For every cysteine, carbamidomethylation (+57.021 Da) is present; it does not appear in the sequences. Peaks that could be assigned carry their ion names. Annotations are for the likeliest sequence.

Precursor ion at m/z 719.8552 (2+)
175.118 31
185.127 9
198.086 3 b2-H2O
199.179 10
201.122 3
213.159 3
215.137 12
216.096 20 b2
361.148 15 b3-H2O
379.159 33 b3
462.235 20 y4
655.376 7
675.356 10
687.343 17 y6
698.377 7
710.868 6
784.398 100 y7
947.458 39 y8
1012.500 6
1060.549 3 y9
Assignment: NTYIYPPQPSMK
Estimated probability: 0.99
Modified residues: none
Molecular formula: C66H99N15O19S
Calculated monoisotopic mass: 1437.6962 Da
Share of listed intensity explained: 70%
Cleavages seen: 6 of 11
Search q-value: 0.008
Neutral mass: 1437.696 Da

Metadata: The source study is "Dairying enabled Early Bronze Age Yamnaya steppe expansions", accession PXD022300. Recorded for this sample: organism: Homo sapiens; material: dental calculus (ancient). Protease: trypsin. Instrument of acquisition: Q Exactive HF.